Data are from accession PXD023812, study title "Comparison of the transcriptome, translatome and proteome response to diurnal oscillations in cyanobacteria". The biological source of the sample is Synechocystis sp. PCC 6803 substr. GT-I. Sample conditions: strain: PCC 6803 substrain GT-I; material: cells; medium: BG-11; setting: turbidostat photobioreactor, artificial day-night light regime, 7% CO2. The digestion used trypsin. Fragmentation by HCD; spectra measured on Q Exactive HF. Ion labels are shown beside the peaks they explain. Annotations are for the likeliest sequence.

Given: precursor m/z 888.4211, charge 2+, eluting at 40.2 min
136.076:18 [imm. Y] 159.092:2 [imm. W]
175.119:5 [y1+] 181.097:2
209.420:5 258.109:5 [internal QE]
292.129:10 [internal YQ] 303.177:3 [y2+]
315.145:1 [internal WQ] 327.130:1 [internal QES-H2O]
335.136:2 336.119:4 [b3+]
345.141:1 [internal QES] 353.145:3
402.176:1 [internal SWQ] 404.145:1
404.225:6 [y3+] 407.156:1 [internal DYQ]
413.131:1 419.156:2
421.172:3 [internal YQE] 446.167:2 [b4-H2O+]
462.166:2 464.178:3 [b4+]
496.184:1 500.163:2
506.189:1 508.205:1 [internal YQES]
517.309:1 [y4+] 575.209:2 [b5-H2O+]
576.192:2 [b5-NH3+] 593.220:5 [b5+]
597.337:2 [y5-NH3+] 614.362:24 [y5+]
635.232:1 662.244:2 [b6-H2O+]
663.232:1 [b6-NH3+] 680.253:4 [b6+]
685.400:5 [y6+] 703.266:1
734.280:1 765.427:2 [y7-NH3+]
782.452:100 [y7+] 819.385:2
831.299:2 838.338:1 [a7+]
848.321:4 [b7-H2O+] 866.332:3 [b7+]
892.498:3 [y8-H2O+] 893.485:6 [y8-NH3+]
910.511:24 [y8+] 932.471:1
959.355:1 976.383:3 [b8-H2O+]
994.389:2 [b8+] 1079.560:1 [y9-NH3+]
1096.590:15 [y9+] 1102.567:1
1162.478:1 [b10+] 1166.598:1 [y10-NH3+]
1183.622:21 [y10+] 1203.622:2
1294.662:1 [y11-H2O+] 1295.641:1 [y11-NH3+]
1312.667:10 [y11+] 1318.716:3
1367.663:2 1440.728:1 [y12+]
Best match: GDYQESWQPAPLTQR
Assignment confidence: secure, 99%
Modifications: none
Elemental formula: C78H114N22O26
Mass error: +0.1 ppm
Share of listed intensity explained: 89%
From protein: Formate-dependent phosphoribosylglycinamide formyltransferase (purT, Q55336)
Protein positions: 225-239
Organism: Synechocystis sp.
Precursor neutral mass: 1774.828 Da
Order not shown by the fragments: G1-Y3